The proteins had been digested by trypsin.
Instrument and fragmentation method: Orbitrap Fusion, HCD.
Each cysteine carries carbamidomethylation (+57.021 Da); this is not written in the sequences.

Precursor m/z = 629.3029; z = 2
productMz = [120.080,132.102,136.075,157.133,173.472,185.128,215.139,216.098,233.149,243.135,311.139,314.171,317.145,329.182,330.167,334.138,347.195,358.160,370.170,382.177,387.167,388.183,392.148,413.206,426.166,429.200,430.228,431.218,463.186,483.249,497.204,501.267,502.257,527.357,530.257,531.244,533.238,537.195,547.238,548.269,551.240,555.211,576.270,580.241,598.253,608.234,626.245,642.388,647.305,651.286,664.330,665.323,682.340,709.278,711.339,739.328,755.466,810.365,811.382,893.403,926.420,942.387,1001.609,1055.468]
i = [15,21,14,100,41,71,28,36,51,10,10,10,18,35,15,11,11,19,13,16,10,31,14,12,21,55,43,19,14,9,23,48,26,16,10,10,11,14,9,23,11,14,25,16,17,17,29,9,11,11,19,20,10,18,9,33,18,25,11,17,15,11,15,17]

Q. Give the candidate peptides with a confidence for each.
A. ALEDFYATNTL
ID confidence: very high, 99%
Close rivals: none found

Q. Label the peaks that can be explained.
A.
Imm-F: 120.08
y1: 132.10
Imm-Y: 136.08
a2: 157.13
b2: 185.13
y2-H2O: 215.14
int TN: 216.10
y2: 233.15
int LE: 243.14
int FY: 311.14
b3: 314.17
int TNT: 317.15
y3-H2O: 329.18
y3-NH3: 330.17
y3: 347.20
int LED: 358.16
int FYA: 382.18
int ATNT: 388.18
int DFY: 426.17
b4: 429.20
y4-H2O: 430.23
y4-NH3: 431.22
int DFYA: 497.20
y5-H2O: 501.27
a5: 548.27
int EDFY: 555.21
b5: 576.27
y6-H2O: 664.33
y6: 682.34
a6: 711.34
b6: 739.33
b7: 810.37
b8-H2O: 893.40
y8-H2O: 926.42
y9-H2O: 1055.47

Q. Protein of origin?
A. Fructose-bisphosphate aldolase (SJAG_03373, B6K424), residues 367 to 377 (other genes whose proteins hold it: 1).

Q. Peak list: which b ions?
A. b2, b3, b4, b5, b6 and b7.

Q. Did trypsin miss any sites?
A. None were missed.

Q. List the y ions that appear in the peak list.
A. y1, y2, y3 and y6.